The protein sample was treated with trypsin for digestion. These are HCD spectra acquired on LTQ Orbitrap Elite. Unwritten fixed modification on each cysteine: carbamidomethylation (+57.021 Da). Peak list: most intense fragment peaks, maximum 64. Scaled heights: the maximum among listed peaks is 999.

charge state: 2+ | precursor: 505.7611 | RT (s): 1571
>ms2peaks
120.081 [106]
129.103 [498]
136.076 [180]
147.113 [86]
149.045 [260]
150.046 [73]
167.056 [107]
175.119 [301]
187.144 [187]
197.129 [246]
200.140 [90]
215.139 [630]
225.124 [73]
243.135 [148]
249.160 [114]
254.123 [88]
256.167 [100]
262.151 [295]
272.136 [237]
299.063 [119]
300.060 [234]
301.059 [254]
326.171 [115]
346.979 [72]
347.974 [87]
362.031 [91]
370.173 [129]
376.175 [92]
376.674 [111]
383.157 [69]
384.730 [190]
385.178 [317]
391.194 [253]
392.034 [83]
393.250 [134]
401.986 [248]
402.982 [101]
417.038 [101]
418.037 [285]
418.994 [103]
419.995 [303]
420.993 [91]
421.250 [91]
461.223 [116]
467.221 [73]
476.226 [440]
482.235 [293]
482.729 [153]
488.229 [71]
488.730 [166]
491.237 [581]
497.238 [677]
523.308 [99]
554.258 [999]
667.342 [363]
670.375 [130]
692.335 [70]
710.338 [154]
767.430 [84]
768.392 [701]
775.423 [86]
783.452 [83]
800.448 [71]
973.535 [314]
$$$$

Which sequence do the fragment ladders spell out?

The 2+ precursor at m/z 505.7611 corresponds to a neutral mass of 1009.508 Da.

y ladder (C-terminus first), start = water + proton (19.018):
y1 175.119: +156.101 = R
y2 262.151: +87.032 = S
y3 391.194: +129.043 = E
y4 554.258: +163.064 = Y
y5 667.342: +113.084 = L/I
y6 768.392: +101.050 = T
Taking the last y ion from MH+ leaves 242.12 = a mass that would fit E + L/I, or K + N

Partial sequence: [gap 242.12]TLYESR. Each L may be isoleucine.

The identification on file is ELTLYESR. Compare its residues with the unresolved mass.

242.12 Da is EL, whose residues add up to 242.127.
Its calculated mass is 1009.508 Da, and the precursor gives 1009.508.

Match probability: 99%
What each peak is: imm(Y) at 136.076, y1 at 175.119, a2 at 215.139, b2-H2O at 225.124, b2 at 243.135, y2 at 262.151, b3-H2O at 326.171, y3 at 391.194, y4 at 554.258, y5 at 667.342, y6 at 768.392